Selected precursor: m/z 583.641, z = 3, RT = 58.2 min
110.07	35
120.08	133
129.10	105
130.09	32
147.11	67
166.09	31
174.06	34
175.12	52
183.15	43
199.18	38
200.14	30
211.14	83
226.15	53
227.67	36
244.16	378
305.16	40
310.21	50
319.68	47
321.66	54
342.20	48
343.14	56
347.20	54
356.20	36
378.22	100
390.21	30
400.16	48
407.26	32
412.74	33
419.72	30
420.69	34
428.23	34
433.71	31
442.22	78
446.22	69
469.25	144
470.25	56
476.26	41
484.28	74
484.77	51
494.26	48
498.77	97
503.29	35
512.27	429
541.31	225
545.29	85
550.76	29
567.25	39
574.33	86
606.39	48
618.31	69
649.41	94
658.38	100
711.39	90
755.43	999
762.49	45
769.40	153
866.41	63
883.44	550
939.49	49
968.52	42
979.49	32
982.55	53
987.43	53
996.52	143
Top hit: FHHTFSTEIAK(carb)FLK
Confidence in the match: very weak
Neutral mass: 1747.901 Da
Identified fragments: 147.11 -> y1; 407.26 -> y3; 649.41 -> y5; 762.49 -> y6; 987.43 -> b8; 550.76 -> b9^2+; 129.10 -> y1-H2O; 130.09 -> y1-NH3; 420.69 -> b7-H2O^2+; 110.07 -> imm H; 120.08 -> imm F

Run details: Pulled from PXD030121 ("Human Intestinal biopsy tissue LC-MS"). Organism of origin: Homo sapiens. Conditions of this sample: material: colon biopsy tissue; clinical group: severe ulcerative colitis; treatment: none (no infliximab history). Proteolytic enzyme: trypsin. Fragmentation: HCD; instrument: Orbitrap Exploris 480.